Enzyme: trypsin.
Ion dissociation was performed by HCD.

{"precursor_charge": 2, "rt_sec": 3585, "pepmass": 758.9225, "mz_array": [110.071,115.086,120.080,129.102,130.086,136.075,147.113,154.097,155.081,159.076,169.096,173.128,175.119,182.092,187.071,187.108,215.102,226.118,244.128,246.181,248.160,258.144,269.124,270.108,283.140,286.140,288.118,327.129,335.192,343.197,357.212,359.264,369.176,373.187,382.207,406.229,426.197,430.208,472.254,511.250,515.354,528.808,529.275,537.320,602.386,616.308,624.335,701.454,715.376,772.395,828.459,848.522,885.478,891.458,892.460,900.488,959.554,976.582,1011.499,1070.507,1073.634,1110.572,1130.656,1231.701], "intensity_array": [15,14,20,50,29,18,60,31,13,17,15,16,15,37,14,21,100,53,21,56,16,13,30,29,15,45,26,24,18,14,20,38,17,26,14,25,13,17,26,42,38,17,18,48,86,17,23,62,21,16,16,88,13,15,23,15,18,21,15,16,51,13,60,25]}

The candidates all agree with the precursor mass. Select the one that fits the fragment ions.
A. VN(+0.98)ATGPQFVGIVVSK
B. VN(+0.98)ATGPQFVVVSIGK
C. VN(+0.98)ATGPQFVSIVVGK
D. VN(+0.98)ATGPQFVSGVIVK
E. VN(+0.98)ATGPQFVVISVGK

VN(+0.98)ATGPQFVSGVIVK, candidate D.

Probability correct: 99%
Matched peaks: 147.11 (y1) | 246.18 (y2) | 359.26 (y3) | 515.35 (y5) | 602.39 (y6) | 701.45 (y7) | 848.52 (y8) | 976.58 (y9) | 1073.63 (y10) | 537.32 (y10++) | 1130.66 (y11) | 1231.70 (y12) | 215.10 (b2) | 286.14 (b3) | 129.10 (y1-H2O) | 130.09 (y1-NH3) | 959.55 (y9-NH3) | 528.81 (y10-NH3++) | 369.18 (b4-H2O) | 426.20 (b5-H2O) | 187.11 (a2) | 258.14 (a3) | 155.08 (internal GP) | 159.08 (internal TG) | 187.07 (internal N(+0.98)A) | 226.12 (internal PQ) | 244.13 (internal VSG) | 270.11 (internal N(+0.98)AT-H2O) | 283.14 (internal GPQ) | 288.12 (internal N(+0.98)AT) | 343.20 (internal VSGV) | 357.21 (internal SGVI) | 373.19 (internal PQF) | 430.21 (internal GPQF) | 472.25 (internal PQFV) | 616.31 (internal PQFVSG) | 120.08 (Imm-F)